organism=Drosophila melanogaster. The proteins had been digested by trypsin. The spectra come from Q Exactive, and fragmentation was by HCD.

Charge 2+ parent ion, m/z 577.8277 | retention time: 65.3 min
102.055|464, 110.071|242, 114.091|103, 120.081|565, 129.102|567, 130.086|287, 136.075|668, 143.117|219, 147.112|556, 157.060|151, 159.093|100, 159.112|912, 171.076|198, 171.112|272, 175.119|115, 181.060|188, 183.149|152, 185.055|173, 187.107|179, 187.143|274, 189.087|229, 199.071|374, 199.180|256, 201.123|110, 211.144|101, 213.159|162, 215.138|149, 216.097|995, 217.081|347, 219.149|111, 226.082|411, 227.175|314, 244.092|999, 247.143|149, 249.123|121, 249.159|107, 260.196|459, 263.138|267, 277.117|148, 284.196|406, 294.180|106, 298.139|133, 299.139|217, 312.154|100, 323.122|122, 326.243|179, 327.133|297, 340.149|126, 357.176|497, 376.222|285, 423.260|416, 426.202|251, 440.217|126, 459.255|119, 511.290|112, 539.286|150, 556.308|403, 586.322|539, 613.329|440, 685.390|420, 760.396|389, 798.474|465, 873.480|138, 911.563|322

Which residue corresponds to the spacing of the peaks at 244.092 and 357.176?
The gap amounts to 113.084; the matching residue is leucine or isoleucine (L/I) at residue mass 113.084.

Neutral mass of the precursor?
M = (m/z − 1.00728) × 2 = 1153.641 Da.

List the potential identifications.
NELLVYYLK (99%)

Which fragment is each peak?
102.055 imm. E | 129.102 y1-H2O | 130.086 y1-NH3 | 136.075 imm. Y | 147.112 y1 | 216.097 a2 | 226.082 b2-H2O | 244.092 b2 | 260.196 y2 | 326.243 LLV internal | 340.149 b3-NH3 | 357.176 b3 | 376.222 LVY internal | 423.260 y3 | 426.202 VYY internal | 440.217 YYL internal | 539.286 LVYY internal | 586.322 y4 | 685.390 y5 | 798.474 y6 | 911.563 y7

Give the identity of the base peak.
mz=244.092; ion=b2; description=the first 2 residues (NE), charge 1+

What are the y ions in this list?
y1, y2, y3, y4, y5, y6 and y7.

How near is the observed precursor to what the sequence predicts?
theoretical_mz=577.8264; error=+2.2 ppm.

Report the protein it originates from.
Kinesin heavy chain 73, isoform E (Khc-73, A0A0B4KFR5), residues 459 to 467; it is shared, with other genes numbering 1.